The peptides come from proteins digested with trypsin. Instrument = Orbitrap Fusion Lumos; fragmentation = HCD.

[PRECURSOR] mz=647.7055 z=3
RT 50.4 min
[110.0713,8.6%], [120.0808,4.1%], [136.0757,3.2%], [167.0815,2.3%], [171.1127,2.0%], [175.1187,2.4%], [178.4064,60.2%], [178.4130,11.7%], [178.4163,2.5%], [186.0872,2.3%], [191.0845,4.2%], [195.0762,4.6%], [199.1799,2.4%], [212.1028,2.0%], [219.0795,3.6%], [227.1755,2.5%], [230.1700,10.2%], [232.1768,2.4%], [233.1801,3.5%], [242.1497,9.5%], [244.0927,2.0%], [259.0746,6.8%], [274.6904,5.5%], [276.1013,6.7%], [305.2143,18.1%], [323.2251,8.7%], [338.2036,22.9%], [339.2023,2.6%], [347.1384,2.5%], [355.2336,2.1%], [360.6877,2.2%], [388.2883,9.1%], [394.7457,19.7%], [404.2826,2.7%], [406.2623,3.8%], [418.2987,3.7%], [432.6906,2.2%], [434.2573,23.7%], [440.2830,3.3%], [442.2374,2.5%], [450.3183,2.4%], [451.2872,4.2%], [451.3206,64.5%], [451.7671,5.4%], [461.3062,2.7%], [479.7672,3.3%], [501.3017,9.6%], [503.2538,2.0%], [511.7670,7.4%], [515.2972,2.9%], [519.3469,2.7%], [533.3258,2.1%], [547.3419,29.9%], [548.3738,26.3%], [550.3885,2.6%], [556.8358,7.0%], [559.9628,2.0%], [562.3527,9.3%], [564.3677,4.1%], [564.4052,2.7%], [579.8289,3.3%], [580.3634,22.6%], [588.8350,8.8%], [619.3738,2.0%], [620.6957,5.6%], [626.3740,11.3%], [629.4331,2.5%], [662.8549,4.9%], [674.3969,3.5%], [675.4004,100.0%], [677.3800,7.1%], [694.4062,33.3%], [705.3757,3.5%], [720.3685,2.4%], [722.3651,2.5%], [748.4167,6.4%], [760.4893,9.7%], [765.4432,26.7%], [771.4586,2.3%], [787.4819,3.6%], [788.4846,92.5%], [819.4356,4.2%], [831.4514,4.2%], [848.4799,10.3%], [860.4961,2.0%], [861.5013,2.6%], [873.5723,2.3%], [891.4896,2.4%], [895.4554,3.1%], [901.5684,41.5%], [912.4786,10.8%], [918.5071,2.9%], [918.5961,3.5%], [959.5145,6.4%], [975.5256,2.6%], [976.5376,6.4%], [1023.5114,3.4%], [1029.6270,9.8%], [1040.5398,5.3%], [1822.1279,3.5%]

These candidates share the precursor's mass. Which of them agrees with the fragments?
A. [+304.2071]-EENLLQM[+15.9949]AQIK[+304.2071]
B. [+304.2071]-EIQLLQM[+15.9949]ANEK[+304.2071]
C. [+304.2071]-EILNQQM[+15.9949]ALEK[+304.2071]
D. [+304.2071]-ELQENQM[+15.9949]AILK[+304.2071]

B; [+304.2071]-EIQLLQM[+15.9949]ANEK[+304.2071].

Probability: 0.99
Fragment annotation: int. AN 186.0872 | int. M[+15.9949]A-28 191.0845 | int. LL-28 199.1799 | int. M[+15.9949]A 219.0795 | int. LL 227.1755 | int. IQ 242.1497 | int. NE 244.0927 | int. QM[+15.9949] 276.1013 | cleaved tag 305.2143 | int. QM[+15.9949]A 347.1384 | int. IQL 355.2336 | a1 406.2623 | b1 434.2573 | y1 451.3206 | y6-18^2+ 511.7670 | a2 519.3469 | b2 547.3419 | y2-18 562.3527 | y2 580.3634 | prec-64^3+ 626.3740 | b3 675.4004 | y3-17 677.3800 | y3 694.4062 | y4-17 748.4167 | a4 760.4893 | y4 765.4432 | b4-17 771.4586 | b4 788.4846 | y5-64 848.4799 | a5 873.5723 | y5-17 895.4554 | b5 901.5684 | y5 912.4786 | y6-64 976.5376 | y6-17 1023.5114 | b6 1029.6270 | y6 1040.5398